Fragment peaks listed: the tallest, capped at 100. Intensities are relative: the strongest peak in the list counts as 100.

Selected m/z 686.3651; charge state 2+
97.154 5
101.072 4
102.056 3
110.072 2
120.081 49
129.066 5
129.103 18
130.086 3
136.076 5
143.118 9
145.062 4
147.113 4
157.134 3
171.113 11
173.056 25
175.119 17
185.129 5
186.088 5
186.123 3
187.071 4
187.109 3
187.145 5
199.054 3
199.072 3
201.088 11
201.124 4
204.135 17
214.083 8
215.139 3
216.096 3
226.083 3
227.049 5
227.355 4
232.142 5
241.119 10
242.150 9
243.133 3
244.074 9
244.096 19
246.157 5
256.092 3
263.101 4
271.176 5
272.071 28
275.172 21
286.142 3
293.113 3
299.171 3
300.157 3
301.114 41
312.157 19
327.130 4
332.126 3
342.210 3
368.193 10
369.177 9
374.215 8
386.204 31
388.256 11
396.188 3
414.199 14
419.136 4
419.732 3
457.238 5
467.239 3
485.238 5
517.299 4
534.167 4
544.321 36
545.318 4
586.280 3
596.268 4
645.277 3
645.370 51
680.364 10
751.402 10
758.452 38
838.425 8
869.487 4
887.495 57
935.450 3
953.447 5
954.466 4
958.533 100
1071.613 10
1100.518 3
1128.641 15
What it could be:
1. DGAGLAELTGLQAR	0.99
Chemical formula: C57H98N18O21 | Monoisotopic mass: 1370.7154 Da | Cleavages seen: 11 of 13 | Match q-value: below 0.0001 | Protein's organism: Paracoccus denitrificans | Precursor neutral mass: 1370.716 Da
What each peak is: {"y1": 175.119, "y2": 246.157, "y3": 374.215, "y5": 544.321, "y6": 645.370, "y7": 758.452, "y8": 887.495, "y9": 958.533, "y10": 1071.613, "y11": 1128.641, "b2": 173.056, "b3": 244.096, "b4": 301.114, "b5": 414.199, "b6": 485.238, "y8-H2O": 869.487, "b3-H2O": 226.083, "b5-H2O": 396.188, "b7-H2O": 596.268, "a2": 145.062, "a3": 216.096, "a5": 386.204, "a6": 457.238, "internal-GA": 129.066, "internal-GL-CO": 143.118, "internal-LA-CO": 157.134, "internal-GL": 171.113, "internal-LA": 185.129, "internal-GAG": 186.088, "internal-LT-CO": 187.145, "internal-AE": 201.088, "internal-LT": 215.139, "internal-LQ": 242.150, "internal-EL": 243.133, "internal-GLQ": 299.171, "imm. Q": 101.072, "imm. E": 102.056}

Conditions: In terms of species, the sample is from Paracoccus denitrificans PD1222. Cleaved with trypsin. Source instrument: Q Exactive.